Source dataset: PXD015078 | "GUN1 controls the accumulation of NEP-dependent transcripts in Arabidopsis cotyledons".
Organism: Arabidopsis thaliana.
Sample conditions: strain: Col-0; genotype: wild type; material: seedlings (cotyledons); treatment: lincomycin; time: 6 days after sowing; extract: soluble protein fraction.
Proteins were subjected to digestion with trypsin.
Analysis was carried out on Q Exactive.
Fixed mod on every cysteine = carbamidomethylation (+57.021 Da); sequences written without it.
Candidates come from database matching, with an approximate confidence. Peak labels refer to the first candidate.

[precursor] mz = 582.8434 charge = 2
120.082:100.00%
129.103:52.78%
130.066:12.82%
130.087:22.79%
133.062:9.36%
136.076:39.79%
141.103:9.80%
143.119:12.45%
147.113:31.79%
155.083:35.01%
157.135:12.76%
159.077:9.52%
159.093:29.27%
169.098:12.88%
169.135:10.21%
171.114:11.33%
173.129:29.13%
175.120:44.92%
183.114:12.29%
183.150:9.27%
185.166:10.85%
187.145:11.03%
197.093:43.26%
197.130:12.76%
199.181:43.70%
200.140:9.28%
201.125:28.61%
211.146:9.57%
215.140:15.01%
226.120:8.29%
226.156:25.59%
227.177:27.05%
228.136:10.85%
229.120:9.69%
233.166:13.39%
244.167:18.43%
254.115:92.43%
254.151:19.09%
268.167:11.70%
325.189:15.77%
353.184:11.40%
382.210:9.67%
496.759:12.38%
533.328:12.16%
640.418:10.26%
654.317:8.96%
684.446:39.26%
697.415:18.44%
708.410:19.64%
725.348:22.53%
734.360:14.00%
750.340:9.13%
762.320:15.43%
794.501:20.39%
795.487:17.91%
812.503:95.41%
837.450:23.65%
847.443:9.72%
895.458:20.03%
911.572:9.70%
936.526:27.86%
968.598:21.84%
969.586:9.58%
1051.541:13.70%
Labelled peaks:
175.120: y1 +R
684.446: y6
812.503: y7 +Q
911.572: y8 +V
968.598: y9 +G
533.328: y10(2+) +P
197.093: b2 +[+27.9949]-AP
254.115: b3 +G
353.184: b4 +V
169.098: a2
226.120: a3
325.189: a4
254.151: int(PGV)
382.210: int(PGVQ)
Proposed peptide: [+27.9949]-APGVQTPVIVR (85%)
Mods: formylation on the N-terminus
Calculated monoisotopic mass: 1163.6663 Da
Matched intensity: 31%
Backbone bonds with an ion: 6 of 10
Neutral mass: 1163.672 Da
Order not shown by the fragments: T6-V10